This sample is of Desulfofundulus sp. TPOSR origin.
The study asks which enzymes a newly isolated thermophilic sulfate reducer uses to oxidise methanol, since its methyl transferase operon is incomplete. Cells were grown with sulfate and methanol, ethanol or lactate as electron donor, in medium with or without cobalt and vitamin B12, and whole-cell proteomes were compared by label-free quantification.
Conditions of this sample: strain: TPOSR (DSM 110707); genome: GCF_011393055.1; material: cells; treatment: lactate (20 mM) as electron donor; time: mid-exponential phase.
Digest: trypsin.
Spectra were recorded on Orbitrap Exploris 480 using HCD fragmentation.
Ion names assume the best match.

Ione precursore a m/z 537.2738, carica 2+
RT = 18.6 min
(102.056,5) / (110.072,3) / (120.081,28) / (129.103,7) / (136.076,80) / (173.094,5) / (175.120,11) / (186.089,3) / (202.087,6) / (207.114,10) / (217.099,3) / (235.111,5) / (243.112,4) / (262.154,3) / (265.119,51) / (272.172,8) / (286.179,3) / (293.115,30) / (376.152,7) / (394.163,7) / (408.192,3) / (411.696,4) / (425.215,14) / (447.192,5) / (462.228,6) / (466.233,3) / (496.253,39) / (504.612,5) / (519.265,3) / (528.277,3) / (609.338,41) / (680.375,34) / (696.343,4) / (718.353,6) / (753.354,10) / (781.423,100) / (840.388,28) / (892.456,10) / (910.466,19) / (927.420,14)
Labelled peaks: 102.056 is imm. E, 136.076 is imm. Y, 173.094 is int(TA), 175.120 is y1, 207.114 is int(AY-CO), 235.111 is int(AY), 262.154 is y2, 265.119 is a2, 286.179 is int(TAL), 293.115 is b2, 376.152 is b3-H2O, 394.163 is b3, 408.192 is y3-NH3, 425.215 is y3, 447.192 is b4-H2O, 496.253 is y4, 609.338 is y5, 680.375 is y6, 781.423 is y7, 892.456 is y8-H2O, 910.466 is y8
ID: YETALAYSR
ID confidence: 90%
Error: +13.1 ppm
Explained intensity: 77%
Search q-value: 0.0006
From protein: Uncharacterized conserved protein, DUF1015 family (SAMN02745219_02445, A0A1M6IWM8)
Residues: 217-225
Observed mass: 1072.533 Da
Order not fixed by the main ion series: none